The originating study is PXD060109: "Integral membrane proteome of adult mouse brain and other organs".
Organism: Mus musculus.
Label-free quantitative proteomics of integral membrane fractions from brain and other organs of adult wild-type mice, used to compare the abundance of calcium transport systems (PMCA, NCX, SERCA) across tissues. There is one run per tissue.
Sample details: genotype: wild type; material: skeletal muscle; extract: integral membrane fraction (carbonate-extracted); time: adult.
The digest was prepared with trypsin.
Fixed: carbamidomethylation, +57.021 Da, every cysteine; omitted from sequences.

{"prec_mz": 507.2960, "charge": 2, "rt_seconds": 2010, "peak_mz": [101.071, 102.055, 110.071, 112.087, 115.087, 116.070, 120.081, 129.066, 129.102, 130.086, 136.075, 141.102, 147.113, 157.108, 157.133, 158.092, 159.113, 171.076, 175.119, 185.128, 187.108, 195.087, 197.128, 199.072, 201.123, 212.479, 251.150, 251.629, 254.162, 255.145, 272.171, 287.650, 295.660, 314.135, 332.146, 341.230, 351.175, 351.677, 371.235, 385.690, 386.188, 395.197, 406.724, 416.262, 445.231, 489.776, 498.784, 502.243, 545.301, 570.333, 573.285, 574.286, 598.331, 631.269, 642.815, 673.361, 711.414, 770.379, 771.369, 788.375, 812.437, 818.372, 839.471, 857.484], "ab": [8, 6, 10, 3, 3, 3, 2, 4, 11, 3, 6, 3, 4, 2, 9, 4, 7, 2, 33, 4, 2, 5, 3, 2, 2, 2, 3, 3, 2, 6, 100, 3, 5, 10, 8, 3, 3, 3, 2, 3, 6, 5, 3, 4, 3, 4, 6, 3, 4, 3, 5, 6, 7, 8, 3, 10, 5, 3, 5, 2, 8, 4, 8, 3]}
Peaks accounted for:
y1: 175.119
y3: 416.262
y4: 545.301
y5: 673.361
b2: 185.128
b3: 341.230
b5: 598.331
b6: 711.414
b7: 839.471
y1-H2O: 157.108
y1-NH3: 158.092
y6-NH3: 812.437
y6-NH3++: 406.724
a2: 157.133
a5: 570.333
precursor-NH3++: 498.784
immonium Q: 101.071
immonium E: 102.055
immonium R-NH3: 112.087
ID: ALRQELQR
Assignment confidence: almost certain, 98%
Chemical formula: C42H76N16O13
Monoisotopic mass: 1012.5778 Da
Explained intensity: 31%
Bond coverage: 6 of 7
Species: Mus musculus